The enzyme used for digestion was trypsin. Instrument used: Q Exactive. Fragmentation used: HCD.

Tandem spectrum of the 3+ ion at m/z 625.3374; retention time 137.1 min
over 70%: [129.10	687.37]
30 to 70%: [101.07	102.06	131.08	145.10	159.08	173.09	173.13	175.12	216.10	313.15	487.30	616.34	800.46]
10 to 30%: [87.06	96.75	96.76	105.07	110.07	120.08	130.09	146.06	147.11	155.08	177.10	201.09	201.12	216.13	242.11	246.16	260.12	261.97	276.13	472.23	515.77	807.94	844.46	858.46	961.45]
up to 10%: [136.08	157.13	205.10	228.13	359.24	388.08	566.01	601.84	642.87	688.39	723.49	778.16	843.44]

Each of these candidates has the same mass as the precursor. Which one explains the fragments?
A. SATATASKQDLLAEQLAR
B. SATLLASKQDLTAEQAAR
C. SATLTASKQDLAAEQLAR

The answer is A, SATATASKQDLLAEQLAR. Match counts for b and y ions: 13 for A, 6 for B and 10 for C.

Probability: 99%
Peak assignments:
- Imm-Q, 101.07
- Imm-E, 102.06
- a2, 131.08
- int AT-28, 145.10
- int AT-18, 155.08
- b2, 159.08
- int AT, 173.09
- y1, 175.12
- int AE, 201.09
- int SK, 216.13
- b3-18, 242.11
- y2, 246.16
- b3, 260.12
- b4-18, 313.15
- y3, 359.24
- b10-18^2, 472.23
- y4, 487.30
- y5, 616.34
- y11^2, 642.87
- y6, 687.37
- y7, 800.46
- y15^2, 807.94
- y16^2, 858.46
- b10, 961.45